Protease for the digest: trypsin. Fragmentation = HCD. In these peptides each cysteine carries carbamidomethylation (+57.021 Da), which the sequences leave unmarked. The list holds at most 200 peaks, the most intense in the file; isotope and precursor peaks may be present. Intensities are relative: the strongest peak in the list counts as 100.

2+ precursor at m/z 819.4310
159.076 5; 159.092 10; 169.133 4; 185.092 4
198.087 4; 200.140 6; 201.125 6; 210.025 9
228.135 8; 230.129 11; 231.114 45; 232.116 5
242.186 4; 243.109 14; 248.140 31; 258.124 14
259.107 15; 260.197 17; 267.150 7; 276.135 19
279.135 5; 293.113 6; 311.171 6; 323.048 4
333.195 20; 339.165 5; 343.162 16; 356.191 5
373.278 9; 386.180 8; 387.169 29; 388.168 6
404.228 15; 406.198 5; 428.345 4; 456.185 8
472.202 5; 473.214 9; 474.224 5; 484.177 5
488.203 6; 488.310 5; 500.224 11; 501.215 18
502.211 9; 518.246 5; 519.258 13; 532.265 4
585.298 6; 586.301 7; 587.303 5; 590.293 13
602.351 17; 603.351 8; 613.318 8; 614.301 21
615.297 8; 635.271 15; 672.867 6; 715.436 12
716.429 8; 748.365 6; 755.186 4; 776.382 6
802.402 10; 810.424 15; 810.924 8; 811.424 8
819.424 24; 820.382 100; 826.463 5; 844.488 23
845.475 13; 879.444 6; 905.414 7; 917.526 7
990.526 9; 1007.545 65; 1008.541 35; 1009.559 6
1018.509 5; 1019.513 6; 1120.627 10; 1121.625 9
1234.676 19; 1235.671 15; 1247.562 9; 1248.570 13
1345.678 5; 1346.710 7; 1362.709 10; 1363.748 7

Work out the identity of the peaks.
1007.545 -> y(8), 1008.541 -> y(8) iso1, 248.140 -> a(2), 387.169 -> b(3)-NH3, 844.488 -> y(7), 614.301 -> b(5)-NH3, 276.135 -> b(2), 1234.676 -> y(10), 501.215 -> b(4)-NH3, 260.197 -> y(2), 602.351 -> y(5), 343.162 -> int(IND), 259.107 -> b(2)-NH3, 1235.671 -> y(10) iso1, 810.424 -> parent-H2O++, 243.109 -> int(QN), 258.124 -> b(2)-H2O, 519.258 -> int(QNIY), 1248.570 -> b(10)-NH3, 715.436 -> y(6), 500.224 -> b(4)-H2O, 1120.627 -> y(9), 1247.562 -> b(10)-H2O, 373.278 -> y(3), 990.526 -> y(8)-NH3, 1121.625 -> y(9) iso1, 810.924 -> parent-H2O++ iso1, 386.180 -> b(3)-H2O, 228.135 -> int(NI), 603.351 -> y(5) iso1, 613.318 -> b(5)-H2O, 811.424 -> parent-H2O++ iso2, 905.414 -> b(7)-H2O, 776.382 -> b(6)-H2O, 672.867 -> y(11)-H2O++, 200.140 -> int(NI-CO), 293.113 -> int(YE), 1019.513 -> b(8)-H2O iso1, 826.463 -> y(7)-H2O, 406.198 -> int(IYE), 488.310 -> y(4), 1018.509 -> b(8)-H2O, 472.202 -> int(EIND), 356.191 -> int(QNI), 242.186 -> y(2)-H2O

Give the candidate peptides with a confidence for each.
1) QFQNIYEINDIIK 99%

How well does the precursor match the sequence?
The error is +0.8 ppm, given a calculated m/z of 819.4303.

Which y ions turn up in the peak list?
y2, y3, y4, y5, y6, y7, y8, y9 and y10.

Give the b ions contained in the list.
b2.